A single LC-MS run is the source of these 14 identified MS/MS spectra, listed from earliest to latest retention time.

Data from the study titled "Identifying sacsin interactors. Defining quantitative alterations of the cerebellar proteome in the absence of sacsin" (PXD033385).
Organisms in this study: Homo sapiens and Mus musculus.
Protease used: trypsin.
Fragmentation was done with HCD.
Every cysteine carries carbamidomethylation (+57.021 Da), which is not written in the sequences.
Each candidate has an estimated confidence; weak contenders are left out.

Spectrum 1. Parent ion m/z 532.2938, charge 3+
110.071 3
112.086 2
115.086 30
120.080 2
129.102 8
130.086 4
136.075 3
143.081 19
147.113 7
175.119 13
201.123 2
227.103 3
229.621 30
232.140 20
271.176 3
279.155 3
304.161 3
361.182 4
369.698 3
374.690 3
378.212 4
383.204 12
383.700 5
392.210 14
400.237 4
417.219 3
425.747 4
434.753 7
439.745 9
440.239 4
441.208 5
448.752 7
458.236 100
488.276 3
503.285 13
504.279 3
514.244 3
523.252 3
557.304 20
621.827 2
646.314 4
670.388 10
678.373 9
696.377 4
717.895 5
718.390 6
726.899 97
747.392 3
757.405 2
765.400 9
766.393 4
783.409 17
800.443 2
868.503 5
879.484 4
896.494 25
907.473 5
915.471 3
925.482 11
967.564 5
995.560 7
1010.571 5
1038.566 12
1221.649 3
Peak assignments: 175.119 = y1; 232.140 = y2; 361.182 = y3; 458.236 = y4; 229.621 = y4++; 557.304 = y5; 279.155 = y5++; 670.388 = y6; 621.827 = y12++; 678.373 = y13++; 726.899 = y14++; 143.081 = b2; 925.482 = b10; 1038.566 = b11; 441.208 = y4-NH3; 717.895 = y14-H2O++; 718.390 = y14-NH3++; 907.473 = b10-H2O; 115.086 = a2; 1010.571 = a11; 201.123 = int SL; 227.103 = int PE; 112.086 = immonium R-NH3
Interpretation: AAPLRTGNGSLVPEGR (confidence 99%)
Modifications: none

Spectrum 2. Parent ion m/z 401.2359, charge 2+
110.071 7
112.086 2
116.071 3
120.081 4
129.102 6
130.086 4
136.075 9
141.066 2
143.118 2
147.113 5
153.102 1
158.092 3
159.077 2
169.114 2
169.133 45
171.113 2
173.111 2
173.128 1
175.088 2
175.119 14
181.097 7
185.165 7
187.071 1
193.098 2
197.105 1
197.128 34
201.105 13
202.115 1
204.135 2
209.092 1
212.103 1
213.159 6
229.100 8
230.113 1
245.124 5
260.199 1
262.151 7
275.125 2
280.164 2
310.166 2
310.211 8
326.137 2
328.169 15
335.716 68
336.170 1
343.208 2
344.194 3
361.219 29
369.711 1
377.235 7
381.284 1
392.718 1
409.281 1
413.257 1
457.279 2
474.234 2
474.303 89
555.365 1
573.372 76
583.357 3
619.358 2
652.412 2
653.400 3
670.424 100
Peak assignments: 175.119 = y1; 262.151 = y2; 361.219 = y3; 474.303 = y4; 573.372 = y5; 670.424 = y6; 335.716 = y6++; 229.100 = b2; 328.169 = b3; 158.092 = y1-NH3; 245.124 = y2-NH3; 343.208 = y3-H2O; 344.194 = y3-NH3; 457.279 = y4-NH3; 555.365 = y5-H2O; 652.412 = y6-H2O; 653.400 = y6-NH3; 201.105 = a2; 392.718 = prec-NH3++; 169.133 = int PV-CO; 185.165 = int VI-CO; 197.128 = int PV; 213.159 = int VI; 310.211 = int PVI; 409.281 = int PVIV; 112.086 = immonium R-NH3
Interpretation: MPVIVSR (confidence 99%)
Modifications: none

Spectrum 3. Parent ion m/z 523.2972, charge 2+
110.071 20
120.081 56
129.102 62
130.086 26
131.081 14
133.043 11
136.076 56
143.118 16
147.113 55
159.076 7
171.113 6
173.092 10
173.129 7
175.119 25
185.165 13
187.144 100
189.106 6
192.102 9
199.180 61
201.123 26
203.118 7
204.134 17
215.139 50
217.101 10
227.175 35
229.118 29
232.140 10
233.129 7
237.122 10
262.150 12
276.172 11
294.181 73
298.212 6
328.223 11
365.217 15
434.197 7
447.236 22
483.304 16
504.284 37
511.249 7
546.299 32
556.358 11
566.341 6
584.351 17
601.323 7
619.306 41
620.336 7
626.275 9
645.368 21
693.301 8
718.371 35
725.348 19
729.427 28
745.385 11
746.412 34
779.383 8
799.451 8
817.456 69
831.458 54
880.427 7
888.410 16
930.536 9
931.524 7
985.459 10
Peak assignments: 147.113 = y1; 204.134 = y2; 619.306 = y7; 718.371 = y8; 831.458 = y9; 215.139 = b2; 328.223 = b3; 129.102 = y1-H2O; 130.086 = y1-NH3; 187.144 = a2
Interpretation: TILVGDSGVGK (confidence 98%)
Modifications: none

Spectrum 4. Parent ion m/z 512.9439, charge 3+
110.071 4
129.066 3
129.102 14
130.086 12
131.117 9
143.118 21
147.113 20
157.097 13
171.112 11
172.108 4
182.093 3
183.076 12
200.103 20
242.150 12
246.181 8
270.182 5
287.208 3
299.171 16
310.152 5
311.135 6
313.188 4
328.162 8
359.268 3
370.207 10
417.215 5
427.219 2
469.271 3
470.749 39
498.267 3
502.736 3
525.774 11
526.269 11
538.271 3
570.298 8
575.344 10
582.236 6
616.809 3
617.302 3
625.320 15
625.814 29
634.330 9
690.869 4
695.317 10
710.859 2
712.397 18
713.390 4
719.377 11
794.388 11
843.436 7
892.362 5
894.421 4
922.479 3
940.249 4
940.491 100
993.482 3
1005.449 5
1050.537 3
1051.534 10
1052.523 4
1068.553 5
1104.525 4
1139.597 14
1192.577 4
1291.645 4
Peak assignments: 147.113 = y1; 246.181 = y2; 359.268 = y3; 575.344 = y5; 712.397 = y6; 843.436 = y7; 940.491 = y8; 470.749 = y8++; 1068.553 = y9; 1139.597 = y10; 570.298 = y10++; 634.330 = y11++; 690.869 = y12++; 719.377 = y13++; 157.097 = b2; 270.182 = b3; 469.271 = b5; 1291.645 = b12; 130.086 = y1-NH3; 922.479 = y8-H2O; 1050.537 = y9-H2O; 1051.534 = y9-NH3; 525.774 = y9-H2O++; 526.269 = y9-NH3++; 625.320 = y11-H2O++; 625.814 = y11-NH3++; 710.859 = y13-NH3++; 129.102 = a2; 143.118 = int GL-CO; 171.112 = int GL; 172.108 = int QA-CO; 200.103 = int QA; 242.150 = int LQ; 299.171 = int GLQ; 313.188 = int LQA; 328.162 = int QAQ; 370.207 = int GLQA; 582.236 = int PMHSE; 695.317 = int PMHSEL; 110.071 = immonium H
Interpretation: VGLQAQPMHSELVK (confidence 99%)
Modifications: none

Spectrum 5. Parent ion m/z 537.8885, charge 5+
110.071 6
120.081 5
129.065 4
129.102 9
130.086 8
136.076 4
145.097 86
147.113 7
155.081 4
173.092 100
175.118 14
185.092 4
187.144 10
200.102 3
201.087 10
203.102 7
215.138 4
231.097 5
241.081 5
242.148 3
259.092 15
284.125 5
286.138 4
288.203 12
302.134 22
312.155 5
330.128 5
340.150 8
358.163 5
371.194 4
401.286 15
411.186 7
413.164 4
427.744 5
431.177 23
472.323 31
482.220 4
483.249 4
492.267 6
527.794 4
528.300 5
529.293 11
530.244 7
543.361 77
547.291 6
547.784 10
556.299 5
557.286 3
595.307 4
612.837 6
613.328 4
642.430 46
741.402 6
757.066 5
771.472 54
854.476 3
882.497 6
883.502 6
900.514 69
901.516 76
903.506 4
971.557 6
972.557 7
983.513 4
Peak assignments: 147.113 = y1; 741.402 = y6; 854.476 = y7; 427.744 = y7++; 983.513 = y8; 492.267 = y8++; 556.299 = y9++; 371.194 = y9+++; 612.837 = y10++; 613.328 = y15+++; 757.066 = y19+++; 203.102 = b2; 129.102 = y1-H2O; 130.086 = y1-NH3; 547.291 = y9-H2O++; 547.784 = y9-NH3++; 185.092 = b2-H2O; 286.138 = b3-H2O; 110.071 = immonium H
Interpretation: TTTLTTTQRELSQLQELSNHQKK (confidence 90%)
Modifications: none
Another precursor seems to contribute: TAEEVAALIR [z=2] - 173.092 = b2; 175.118 = y1; 288.203 = y2; 302.134 = b3; 401.286 = y3; 431.177 = b4; 472.323 = y4; 530.244 = b5; 543.361 = y5; 642.430 = y6; 771.472 = y7; 900.514 = y8

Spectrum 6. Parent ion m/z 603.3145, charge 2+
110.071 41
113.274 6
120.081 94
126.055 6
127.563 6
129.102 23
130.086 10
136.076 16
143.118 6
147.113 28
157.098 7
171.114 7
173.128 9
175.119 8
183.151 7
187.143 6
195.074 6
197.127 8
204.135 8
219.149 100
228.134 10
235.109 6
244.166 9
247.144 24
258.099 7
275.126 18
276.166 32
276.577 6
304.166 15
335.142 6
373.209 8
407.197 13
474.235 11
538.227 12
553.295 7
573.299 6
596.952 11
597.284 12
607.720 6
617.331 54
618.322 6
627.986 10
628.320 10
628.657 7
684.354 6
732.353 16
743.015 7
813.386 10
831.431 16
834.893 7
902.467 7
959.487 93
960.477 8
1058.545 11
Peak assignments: 147.113 = y1; 407.197 = y3; 617.331 = y5; 732.353 = y6; 831.431 = y7; 902.467 = y8; 959.487 = y9; 1058.545 = y10; 247.144 = b2; 304.166 = b3; 129.102 = y1-H2O; 130.086 = y1-NH3; 219.149 = a2; 143.118 = int AV-CO; 157.098 = int VG; 171.114 = int AV; 228.134 = int VGA; 120.081 = immonium F
Interpretation: FVGAVDPIMEK (confidence 99%)
Modifications: none

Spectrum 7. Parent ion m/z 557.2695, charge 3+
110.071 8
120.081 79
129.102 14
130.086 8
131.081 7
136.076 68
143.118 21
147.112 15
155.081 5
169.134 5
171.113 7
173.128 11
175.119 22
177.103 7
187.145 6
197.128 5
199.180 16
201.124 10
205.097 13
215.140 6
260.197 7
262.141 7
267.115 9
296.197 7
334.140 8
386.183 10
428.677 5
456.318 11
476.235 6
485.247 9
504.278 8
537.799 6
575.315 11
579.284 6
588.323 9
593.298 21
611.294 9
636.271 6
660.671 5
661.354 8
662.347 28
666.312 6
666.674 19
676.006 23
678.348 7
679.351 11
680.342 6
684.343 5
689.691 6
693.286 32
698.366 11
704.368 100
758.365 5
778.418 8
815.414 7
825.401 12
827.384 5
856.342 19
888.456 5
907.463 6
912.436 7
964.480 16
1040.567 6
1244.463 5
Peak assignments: 504.278 = y4; 575.315 = y5; 662.347 = y6; 912.436 = y8; 386.183 = b3; 611.294 = b5; 758.365 = b6; 827.384 = b7-H2O; 110.071 = immonium H; 120.081 = immonium F; 136.076 = immonium Y
Interpretation: THFPQFSYSASIRE (confidence 99%)
Modifications: none

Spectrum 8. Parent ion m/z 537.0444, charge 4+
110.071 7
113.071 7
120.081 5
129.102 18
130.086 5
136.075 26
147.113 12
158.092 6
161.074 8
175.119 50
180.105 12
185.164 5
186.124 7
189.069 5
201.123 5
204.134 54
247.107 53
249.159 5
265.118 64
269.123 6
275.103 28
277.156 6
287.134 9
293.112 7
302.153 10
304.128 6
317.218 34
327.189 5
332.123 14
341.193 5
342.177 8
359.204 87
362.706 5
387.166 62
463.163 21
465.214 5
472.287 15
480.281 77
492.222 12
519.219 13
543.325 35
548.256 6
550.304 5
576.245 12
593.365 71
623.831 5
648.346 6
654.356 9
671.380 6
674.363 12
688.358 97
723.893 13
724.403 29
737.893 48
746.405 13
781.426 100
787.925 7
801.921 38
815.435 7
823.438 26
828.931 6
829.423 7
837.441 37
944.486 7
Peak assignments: 175.119 = y1; 359.204 = y3; 180.105 = y3++; 472.287 = y4; 543.325 = y5; 671.380 = y6; 623.831 = b10++; 688.358 = b11++; 737.893 = b12++; 801.921 = b13++; 837.441 = b14++; 158.092 = y1-NH3; 341.193 = y3-H2O; 342.177 = y3-NH3; 654.356 = y6-NH3; 327.189 = y6-H2O++; 828.931 = b14-NH3++; 120.081 = immonium F
Interpretation: ILRWEGTRFSEVQALPSR (confidence 90%)
Modifications: none
Another precursor seems to contribute: EYGMIYLGK [z=2] - 147.113 = y1; 204.134 = y2; 293.112 = b2; 317.218 = y3; 480.281 = y4; 593.365 = y5; 724.403 = y6; 781.426 = y7; 944.486 = y8

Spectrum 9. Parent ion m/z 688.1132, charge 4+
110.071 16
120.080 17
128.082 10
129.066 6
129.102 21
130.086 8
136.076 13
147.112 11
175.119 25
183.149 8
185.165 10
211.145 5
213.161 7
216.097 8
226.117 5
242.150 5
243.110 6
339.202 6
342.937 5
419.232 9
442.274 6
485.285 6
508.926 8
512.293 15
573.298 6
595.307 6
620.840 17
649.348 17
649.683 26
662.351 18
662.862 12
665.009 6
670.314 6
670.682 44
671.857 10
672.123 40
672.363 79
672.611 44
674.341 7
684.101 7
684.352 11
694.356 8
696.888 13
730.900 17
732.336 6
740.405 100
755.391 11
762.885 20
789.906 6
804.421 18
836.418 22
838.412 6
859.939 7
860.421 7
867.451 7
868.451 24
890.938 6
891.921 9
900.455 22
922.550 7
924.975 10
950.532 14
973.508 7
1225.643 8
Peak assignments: 175.119 = y1; 485.285 = y9++; 620.840 = y12++; 694.356 = y13++; 762.885 = y14++; 508.926 = y14+++; 836.418 = y15++; 900.455 = y16++; 670.682 = y18+++; 512.293 = b5; 740.405 = b7; 419.232 = b8++; 950.532 = b9; 755.391 = b13++; 890.938 = b16++; 804.421 = y15-CH4SO++; 868.451 = y16-CH4SO++; 922.550 = a9; 242.150 = int AAV; 339.202 = int PLQ; 110.071 = immonium H; 120.080 = immonium F
Interpretation: RNAAVIDPLQFHM[Oxidation]GVDRPGVTNVAR (confidence 90%)
Modifications: oxidation on M13

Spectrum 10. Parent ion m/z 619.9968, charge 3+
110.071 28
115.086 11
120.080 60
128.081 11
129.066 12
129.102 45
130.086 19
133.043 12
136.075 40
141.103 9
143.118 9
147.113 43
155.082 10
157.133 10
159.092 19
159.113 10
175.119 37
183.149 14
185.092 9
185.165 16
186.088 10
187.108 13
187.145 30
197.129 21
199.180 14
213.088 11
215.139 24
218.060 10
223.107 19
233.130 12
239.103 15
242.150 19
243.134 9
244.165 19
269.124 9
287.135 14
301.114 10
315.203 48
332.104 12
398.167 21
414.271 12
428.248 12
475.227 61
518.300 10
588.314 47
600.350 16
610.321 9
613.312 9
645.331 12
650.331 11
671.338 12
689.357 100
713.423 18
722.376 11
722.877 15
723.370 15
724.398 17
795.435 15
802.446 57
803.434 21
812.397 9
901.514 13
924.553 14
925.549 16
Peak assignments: 147.113 = y1; 315.203 = y3; 414.271 = y4; 600.350 = y5; 242.150 = b2; 129.102 = y1-H2O; 130.086 = y1-NH3; 723.370 = b6-H2O; 136.075 = immonium Y; 159.092 = immonium W
Interpretation: QIIEEQSGPYIWVPAK (confidence 90%)
Modifications: none

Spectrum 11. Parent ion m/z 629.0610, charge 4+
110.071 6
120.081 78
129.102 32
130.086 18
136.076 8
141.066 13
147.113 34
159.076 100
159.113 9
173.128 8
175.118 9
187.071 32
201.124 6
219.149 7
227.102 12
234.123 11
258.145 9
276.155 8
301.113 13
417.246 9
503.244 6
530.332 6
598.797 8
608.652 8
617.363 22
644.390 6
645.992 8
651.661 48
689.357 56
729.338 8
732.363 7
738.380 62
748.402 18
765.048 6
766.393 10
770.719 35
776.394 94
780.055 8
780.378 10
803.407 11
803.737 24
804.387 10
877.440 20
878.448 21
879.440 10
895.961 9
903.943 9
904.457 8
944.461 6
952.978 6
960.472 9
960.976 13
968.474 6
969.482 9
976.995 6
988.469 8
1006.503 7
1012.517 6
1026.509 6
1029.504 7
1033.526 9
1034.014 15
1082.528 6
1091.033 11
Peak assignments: 147.113 = y1; 276.155 = y2; 608.652 = y14+++; 976.995 = y15++; 651.661 = y15+++; 1033.526 = y16++; 689.357 = y16+++; 738.380 = y17+++; 776.394 = y18+++; 187.071 = b2; 301.113 = b3; 129.102 = y1-H2O; 130.086 = y1-NH3; 258.145 = y2-H2O; 968.474 = y15-NH3++; 159.076 = a2; 120.081 = immonium F; 136.076 = immonium Y
Interpretation: DANFLEEERLLREYPQSFEK (confidence 90%)
Modifications: none
Another precursor seems to contribute: LSNTSPEFQEMSLLER [z=3] - 175.118 = y1; 201.124 = b2; 417.246 = y3; 503.244 = b5; 530.332 = y4; 617.363 = y5; 729.338 = b7; 748.402 = y6; 877.440 = y7

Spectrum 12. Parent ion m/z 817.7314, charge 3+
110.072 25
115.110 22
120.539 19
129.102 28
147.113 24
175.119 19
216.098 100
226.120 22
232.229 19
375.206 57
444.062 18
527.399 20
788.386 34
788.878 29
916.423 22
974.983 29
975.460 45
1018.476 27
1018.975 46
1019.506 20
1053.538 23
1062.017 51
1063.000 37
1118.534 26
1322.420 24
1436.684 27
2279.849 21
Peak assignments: 147.113 = y1; 375.206 = y3; 788.386 = y13++; 1018.476 = y17++; 1062.017 = y18++; 1118.534 = y19++; 216.098 = b2; 974.983 = b17++; 129.102 = y1-H2O; 226.120 = int QP; 1018.975 = y17++ isotope
Interpretation: TNLSSMELPFRNDFAQPQPMK (confidence 90%)
Modifications: none

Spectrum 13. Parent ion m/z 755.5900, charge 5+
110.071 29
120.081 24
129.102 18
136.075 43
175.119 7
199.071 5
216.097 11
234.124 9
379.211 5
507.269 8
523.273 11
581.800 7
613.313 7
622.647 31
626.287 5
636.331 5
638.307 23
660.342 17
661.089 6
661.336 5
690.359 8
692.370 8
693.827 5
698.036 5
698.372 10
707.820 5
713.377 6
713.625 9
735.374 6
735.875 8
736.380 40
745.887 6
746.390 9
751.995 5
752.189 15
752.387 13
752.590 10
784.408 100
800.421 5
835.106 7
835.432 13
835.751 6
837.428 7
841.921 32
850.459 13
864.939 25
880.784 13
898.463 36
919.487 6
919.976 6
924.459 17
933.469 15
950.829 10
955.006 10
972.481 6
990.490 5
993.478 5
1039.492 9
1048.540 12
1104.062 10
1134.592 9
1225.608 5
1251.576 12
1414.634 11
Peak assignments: 175.119 = y1; 692.370 = y12++; 735.875 = y13++; 784.408 = y14++; 523.273 = y14+++; 841.921 = y15++; 898.463 = y16++; 955.006 = y17++; 835.106 = y22+++; 880.784 = y23+++; 950.829 = y25+++; 690.359 = b6; 837.428 = b7; 924.459 = b8; 1134.592 = b10; 636.331 = b11++; 800.421 = b14++; 864.939 = b15++; 933.469 = b16++; 622.647 = b16+++; 660.342 = b17+++; 698.036 = b18+++; 1104.062 = b19++; 736.380 = b19+++; 751.995 = prec-H2O^5; 752.189 = prec-NH3^5; 216.097 = int SQ; 110.071 = immonium H; 120.081 = immonium F; 136.075 = immonium Y; 698.372 = b18+++ isotope; 752.387 = prec-NH3^5 isotope; 752.590 = prec-NH3^5 2nd isotope
Interpretation: IRADAYFSPIHSQLEHLLDPSSFTGRAPQQVHR (confidence 90%)
Modifications: none

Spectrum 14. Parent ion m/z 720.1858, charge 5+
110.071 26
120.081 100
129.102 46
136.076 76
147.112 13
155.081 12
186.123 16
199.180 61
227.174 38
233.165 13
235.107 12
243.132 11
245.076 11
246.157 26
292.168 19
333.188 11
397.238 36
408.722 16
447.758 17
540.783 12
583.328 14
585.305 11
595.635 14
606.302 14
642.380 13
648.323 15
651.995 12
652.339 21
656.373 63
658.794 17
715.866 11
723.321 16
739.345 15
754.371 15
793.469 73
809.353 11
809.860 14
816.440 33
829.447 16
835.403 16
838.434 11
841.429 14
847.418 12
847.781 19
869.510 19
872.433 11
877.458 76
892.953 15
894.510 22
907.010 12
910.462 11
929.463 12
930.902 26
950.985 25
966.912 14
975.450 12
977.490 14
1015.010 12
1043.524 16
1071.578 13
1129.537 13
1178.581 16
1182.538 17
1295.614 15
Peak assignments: 246.157 = y2; 333.188 = y3; 583.328 = y5; 292.168 = y5++; 793.469 = y7; 397.238 = y7++; 894.510 = y8; 447.758 = y8++; 715.866 = y13++; 892.953 = y17++; 595.635 = y17+++; 754.371 = y21+++; 872.433 = y24+++; 642.380 = b6; 869.510 = b8; 907.010 = b16++; 606.302 = y11-NH3++; 835.403 = y16-H2O++; 110.071 = immonium H; 136.076 = immonium Y
Interpretation: LGKTEIVQLLLQHMAHPDAATTNGYTPLHISAR (confidence 90%)
Modifications: none